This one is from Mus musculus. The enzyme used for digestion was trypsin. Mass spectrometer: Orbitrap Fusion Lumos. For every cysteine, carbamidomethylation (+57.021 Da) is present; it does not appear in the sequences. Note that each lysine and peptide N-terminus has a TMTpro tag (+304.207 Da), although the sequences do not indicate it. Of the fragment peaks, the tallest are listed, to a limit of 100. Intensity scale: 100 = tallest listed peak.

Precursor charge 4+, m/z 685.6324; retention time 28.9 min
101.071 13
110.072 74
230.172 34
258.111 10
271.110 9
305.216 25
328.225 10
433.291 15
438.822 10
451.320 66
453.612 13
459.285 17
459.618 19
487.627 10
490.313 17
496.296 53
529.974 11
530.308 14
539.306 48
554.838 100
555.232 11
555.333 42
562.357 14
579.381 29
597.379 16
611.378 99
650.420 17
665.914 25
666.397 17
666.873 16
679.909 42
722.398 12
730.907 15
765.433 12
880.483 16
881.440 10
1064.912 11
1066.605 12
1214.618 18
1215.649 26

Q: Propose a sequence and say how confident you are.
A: KQNELHQEMLDDAQK, 99%

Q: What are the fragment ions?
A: y1 451.320; y2 579.381; y3 650.420; y4 765.433; y5 880.483; b2^2+ 433.291; b3^2+ 490.313; b4^2+ 554.838; b5^2+ 611.378; b6^2+ 679.909; b6^3+ 453.612; b7^3+ 496.296; b8^3+ 539.306; y2-NH3 562.357; int(QE) 258.111; Imm-Q 101.071; Imm-H 110.072; tag ion 305.216

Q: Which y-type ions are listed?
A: y1, y2, y3, y4 and y5.